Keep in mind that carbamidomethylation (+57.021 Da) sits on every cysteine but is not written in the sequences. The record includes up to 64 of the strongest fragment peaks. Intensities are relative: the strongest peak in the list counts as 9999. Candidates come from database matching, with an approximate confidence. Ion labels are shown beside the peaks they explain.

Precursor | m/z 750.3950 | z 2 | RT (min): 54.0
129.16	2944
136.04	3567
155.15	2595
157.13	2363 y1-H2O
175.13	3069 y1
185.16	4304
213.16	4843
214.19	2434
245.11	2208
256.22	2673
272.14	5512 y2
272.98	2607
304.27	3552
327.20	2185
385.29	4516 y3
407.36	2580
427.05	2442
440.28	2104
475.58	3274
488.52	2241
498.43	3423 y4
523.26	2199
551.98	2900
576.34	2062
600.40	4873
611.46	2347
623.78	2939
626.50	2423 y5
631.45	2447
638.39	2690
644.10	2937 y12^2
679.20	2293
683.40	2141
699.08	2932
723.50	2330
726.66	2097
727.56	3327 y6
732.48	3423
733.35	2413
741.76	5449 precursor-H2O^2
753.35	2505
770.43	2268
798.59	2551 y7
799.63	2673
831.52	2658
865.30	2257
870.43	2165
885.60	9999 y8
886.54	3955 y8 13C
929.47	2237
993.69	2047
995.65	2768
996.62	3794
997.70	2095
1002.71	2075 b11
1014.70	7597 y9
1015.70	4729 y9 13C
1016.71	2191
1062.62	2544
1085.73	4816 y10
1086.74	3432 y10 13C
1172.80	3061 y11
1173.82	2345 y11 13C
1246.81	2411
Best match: GGVNSAESATQLLPR, high
Molecular formula: C62H106N20O23
Calculated monoisotopic mass: 1498.7740 Da
Bond coverage: 12 of 14
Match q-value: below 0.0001
Organism: Toxoplasma gondii
Order taken from the database: G1-V3

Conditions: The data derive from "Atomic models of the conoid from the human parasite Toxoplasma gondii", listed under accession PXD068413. The origin of the sample is Toxoplasma gondii. Enzyme: trypsin. For these measurements the instrument was Orbitrap Eclipse. Fragment m/z values are accurate only to about 0.5.